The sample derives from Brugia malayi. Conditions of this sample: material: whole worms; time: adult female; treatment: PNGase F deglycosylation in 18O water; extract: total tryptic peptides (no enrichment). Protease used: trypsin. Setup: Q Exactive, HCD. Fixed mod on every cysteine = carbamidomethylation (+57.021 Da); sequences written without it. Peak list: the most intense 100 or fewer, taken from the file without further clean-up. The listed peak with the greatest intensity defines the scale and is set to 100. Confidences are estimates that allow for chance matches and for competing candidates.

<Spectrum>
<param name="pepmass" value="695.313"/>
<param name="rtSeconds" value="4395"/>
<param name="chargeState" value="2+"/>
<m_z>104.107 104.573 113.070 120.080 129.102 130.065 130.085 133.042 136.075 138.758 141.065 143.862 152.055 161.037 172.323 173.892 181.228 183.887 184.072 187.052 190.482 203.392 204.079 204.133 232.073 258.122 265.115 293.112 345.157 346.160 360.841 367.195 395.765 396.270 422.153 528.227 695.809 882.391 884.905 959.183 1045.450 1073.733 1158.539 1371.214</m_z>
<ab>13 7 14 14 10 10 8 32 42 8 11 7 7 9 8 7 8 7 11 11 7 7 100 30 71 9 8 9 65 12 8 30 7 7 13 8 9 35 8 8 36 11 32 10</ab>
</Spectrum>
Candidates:
1. CALYEEWAYGK - 99%
Formula: C64H88N14O19S
Backbone bonds with an ion: 5 of 10
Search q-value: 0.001
Source protein: Alpha-actinin, sarcomeric (Bma-atn-1, A0A4E9FQY1)
Species: Brugia malayi
Fragment ions:
ion	m/z
y2	204.133
y3	367.195
y7	882.391
y8	1045.450
y9	1158.539
b2	232.073
b3	345.157
y1-H2O	129.102
y1-NH3	130.085
a1	133.042
a2	204.079
WA internal	258.122
YE-CO internal	265.115
YE internal	293.112
YEE internal	422.153
imm Y	136.075
b3 isotope	346.160